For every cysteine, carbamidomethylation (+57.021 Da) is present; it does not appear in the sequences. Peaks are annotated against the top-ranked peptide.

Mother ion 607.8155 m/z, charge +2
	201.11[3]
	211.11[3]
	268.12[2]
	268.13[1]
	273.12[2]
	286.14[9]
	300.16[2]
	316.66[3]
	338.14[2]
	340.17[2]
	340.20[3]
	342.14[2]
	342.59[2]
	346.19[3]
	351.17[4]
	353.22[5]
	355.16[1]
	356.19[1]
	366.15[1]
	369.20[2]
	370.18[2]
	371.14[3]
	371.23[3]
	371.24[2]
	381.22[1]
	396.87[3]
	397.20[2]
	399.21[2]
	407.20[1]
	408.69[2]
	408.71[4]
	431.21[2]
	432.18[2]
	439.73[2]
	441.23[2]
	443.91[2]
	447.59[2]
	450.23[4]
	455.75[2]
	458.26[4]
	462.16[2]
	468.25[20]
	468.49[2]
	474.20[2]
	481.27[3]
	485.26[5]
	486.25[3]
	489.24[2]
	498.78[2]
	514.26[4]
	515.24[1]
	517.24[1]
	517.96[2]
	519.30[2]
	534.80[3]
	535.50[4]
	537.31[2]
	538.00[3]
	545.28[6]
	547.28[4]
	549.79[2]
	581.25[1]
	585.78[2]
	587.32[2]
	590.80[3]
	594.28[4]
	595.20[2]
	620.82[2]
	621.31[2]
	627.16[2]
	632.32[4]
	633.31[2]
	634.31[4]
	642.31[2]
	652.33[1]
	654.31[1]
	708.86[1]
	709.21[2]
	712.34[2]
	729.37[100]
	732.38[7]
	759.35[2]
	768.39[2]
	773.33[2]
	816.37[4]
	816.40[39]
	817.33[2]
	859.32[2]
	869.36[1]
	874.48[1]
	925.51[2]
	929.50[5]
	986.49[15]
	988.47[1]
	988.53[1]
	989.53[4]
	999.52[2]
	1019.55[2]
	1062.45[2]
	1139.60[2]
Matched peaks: y4 at 545.28, y5 at 632.32, y5^2 at 316.66, y6 at 729.37, y7 at 816.40, y7^2 at 408.71, y8 at 929.50, y9 at 986.49, b3 at 286.14, b5 at 486.25, y3-NH3 at 431.21, y6-NH3 at 712.34, y6-H2O^2 at 356.19, b2-H2O at 211.11, b3-H2O at 268.13, b4-H2O at 381.22, b5-H2O at 468.25, b7-H2O at 652.33
Best hit: EVGLSPSPCLR
Match probability: 0.99
Modified residues: only the fixed ones | Calculated mass: 1213.6125 Da | Precursor mass error: +3.2 ppm | Precursor neutral mass: 1213.616 Da

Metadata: In terms of species, the sample is from Brucella abortus. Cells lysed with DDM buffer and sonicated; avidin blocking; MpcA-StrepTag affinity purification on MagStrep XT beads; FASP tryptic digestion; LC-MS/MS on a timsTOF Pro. Experimental condition: material: cell lysate; extract: Strep-tag affinity pull-down of MpcA (MagStrep XT beads). Digested with trypsin. Mass spectrometer: timsTOF Pro.